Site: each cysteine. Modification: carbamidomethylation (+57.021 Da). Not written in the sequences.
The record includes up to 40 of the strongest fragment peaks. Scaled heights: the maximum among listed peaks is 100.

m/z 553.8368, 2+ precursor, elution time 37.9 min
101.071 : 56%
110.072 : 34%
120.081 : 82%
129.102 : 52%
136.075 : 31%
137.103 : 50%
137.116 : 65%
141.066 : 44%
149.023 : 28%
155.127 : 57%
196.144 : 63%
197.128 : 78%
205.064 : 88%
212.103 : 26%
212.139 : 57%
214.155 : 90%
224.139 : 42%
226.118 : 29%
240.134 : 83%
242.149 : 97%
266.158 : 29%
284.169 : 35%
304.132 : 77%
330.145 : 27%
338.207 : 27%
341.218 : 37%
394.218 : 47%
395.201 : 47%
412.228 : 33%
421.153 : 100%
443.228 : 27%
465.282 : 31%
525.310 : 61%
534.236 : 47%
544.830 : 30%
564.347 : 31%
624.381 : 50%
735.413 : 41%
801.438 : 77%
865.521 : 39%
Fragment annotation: 242.149: b2; 214.155: a2; 137.116: y1-H2O; 525.310: y4; 155.127: y1; 101.071: a1; 624.381: y5; 394.218: y3-H2O; 395.201: y3-NH3; 224.139: b2-H2O; 735.413: y6-NH3; 865.521: y7; 341.218: internal LQV; 284.169: y2; 412.228: y3; 465.282: b4-H2O; 564.347: b5-H2O; 544.830: prec-H2O(2+); 266.158: y2-H2O; 338.207: b3-NH3
Potential peptides:
* QLLQVIQEK[+8.0142] | 0.99
Modifications: a heavy SILAC label on K9
Molecular formula: C43[13C]6H87N11[15N]2O15
Monoisotopic mass: 1105.6587 Da
Error: +0.4 ppm
Share of listed intensity explained: 46%

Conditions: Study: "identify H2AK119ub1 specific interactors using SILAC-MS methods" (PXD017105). The sample material stems from Homo sapiens. Experimental condition: strain: HEK293T; material: nuclear extract pull-down; extract: mononucleosome pull-down, in-gel digest; bait: H2AK119ub1 mononucleosome and unmodified H2A mononucleosome mixed. The digest was prepared with trypsin. Peptides were fragmented with HCD and the spectra were recorded on Q Exactive.